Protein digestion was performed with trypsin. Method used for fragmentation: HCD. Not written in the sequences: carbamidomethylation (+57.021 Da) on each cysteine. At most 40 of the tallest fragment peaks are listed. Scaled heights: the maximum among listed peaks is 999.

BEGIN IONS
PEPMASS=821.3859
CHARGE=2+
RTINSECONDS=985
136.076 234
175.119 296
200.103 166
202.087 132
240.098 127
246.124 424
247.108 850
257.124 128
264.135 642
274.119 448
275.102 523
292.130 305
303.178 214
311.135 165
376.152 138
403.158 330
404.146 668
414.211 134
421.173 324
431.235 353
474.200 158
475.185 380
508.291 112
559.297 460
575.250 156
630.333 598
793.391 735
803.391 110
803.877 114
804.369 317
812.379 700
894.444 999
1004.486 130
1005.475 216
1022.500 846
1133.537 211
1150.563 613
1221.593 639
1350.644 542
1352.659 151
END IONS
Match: QYEAQQTYAQQQR
Estimated probability: 99%
Close rivals: none in contention
PTMs: none; Molecular formula: C69H104N22O25; Calculated mass: 1640.7543 Da; Backbone bonds with an ion: 11 of 12; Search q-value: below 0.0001; Measured neutral mass: 1640.757 Da; Order not shown by the fragments: Q1-Y2
Interpreted peaks:
894.444 y7
1022.500 y8
793.391 y6
812.379 precursor-H2O++
404.146 b3-NH3
264.135 a2
1221.593 y10
1150.563 y9
630.333 y5
1350.644 y11
275.102 b2-NH3
559.297 y4
274.119 b2-H2O
475.185 b4-NH3
431.235 y3
403.158 b3-H2O
421.173 b3
292.130 b2
175.119 y1
136.076 immonium Y
1005.475 y8-NH3
303.178 y2
1133.537 y9-NH3
200.103 int(AQ)
474.200 b4-H2O
414.211 y3-NH3
1004.486 y8-H2O
257.124 int(QQ)